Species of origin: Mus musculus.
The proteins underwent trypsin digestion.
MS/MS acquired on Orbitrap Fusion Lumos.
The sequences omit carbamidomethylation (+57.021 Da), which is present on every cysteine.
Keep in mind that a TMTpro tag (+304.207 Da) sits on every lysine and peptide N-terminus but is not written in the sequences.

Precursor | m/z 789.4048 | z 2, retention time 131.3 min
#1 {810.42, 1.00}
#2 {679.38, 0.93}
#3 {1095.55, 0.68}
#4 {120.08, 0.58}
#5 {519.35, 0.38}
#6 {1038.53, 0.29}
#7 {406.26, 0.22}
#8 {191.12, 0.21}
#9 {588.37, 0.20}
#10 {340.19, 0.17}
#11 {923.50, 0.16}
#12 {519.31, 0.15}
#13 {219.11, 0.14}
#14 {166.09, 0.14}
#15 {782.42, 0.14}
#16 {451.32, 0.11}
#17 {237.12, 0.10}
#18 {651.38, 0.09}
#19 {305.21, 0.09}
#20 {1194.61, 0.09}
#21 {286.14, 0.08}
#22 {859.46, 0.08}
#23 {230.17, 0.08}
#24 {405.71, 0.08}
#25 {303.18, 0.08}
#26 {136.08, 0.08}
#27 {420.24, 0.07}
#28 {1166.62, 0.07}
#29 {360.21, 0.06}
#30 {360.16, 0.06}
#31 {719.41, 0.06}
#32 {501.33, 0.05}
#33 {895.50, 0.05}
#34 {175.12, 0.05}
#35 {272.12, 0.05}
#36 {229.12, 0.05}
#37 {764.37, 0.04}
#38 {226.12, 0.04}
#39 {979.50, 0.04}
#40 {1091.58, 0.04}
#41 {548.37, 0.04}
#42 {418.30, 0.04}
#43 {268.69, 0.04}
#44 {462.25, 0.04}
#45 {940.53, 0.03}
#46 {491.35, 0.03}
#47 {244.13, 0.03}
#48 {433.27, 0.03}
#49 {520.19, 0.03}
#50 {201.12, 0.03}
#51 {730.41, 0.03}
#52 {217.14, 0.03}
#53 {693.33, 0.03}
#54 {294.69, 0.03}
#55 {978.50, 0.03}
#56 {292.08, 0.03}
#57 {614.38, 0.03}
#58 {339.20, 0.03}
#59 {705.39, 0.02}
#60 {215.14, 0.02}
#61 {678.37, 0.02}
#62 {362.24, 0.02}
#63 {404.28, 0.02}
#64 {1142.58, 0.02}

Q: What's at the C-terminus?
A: Residue: phenylalanine (F).

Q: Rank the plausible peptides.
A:
1. TICMLDGVFAF - high, 99%

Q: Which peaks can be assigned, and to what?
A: y1 at 166.09, y2 at 237.12, b1 at 406.26, b2 at 519.35, b3 at 679.38, b4 at 810.42, b5 at 923.50, b6 at 1038.53, b7 at 1095.55, b8 at 1194.61, y2-H2O at 219.11, b2-H2O at 501.33, a2 at 491.35, a3 at 651.38, a4 at 782.42, a5 at 895.50, a8 at 1166.62, internal LD-CO at 201.12, internal LD at 229.12, internal DGV at 272.12, internal LDG at 286.14, internal CM at 292.08, internal MLD at 360.16, internal CMLD at 520.19, immonium F at 120.08, whole tag at 305.21

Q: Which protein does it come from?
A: Asparagine synthetase [glutamine-hydrolyzing] (Asns, Q61024), residues 113 to 123.

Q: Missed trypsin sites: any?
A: There are none.